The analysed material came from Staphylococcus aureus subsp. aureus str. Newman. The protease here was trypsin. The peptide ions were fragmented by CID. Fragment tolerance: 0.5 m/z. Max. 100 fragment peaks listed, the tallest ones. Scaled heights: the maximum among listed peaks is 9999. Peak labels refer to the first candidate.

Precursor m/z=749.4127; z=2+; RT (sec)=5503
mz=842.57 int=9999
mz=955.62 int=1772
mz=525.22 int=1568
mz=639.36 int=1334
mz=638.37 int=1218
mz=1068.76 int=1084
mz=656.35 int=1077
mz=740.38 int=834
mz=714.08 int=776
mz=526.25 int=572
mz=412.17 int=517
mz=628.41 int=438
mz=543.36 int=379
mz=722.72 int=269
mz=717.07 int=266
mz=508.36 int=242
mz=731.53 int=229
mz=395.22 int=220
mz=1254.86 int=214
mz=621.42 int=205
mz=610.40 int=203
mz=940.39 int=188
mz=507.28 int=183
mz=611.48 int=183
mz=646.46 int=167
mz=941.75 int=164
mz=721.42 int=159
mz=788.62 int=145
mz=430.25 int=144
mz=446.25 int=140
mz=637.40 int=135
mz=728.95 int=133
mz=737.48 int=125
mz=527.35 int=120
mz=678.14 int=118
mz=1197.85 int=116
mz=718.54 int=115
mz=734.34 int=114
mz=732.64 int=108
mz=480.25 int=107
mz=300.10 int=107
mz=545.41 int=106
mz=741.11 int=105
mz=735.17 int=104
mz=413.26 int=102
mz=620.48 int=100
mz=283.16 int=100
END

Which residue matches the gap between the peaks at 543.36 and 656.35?
The spacing comes out at 112.99. That corresponds to leucine or isoleucine (L/I), residue mass 113.08.

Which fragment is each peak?
y5 545.41, y6 646.46, y8 842.57, y9 955.62, y10 1068.76, y12 1254.86, b5 543.36, b6 656.35, b4-H2O 412.17, b5-H2O 525.22, b6-H2O 638.37, b6-NH3 639.36, precursor-H2O^2+ 740.38

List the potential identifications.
{"ENGELIPVTVVEAK": "99%"}

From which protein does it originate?
Large ribosomal subunit protein uL3 (rplC, A6QJ92), residues 18 to 31.

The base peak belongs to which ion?
The peak at m/z 842.57 belongs to y8, i.e. the last 8 residues (PVTVVEAK), charge 1+.

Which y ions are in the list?
y5, y6, y8, y9, y10 and y12.

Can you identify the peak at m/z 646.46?
It is y6 at m/z 646.46: the last 6 residues (TVVEAK), charge 1+.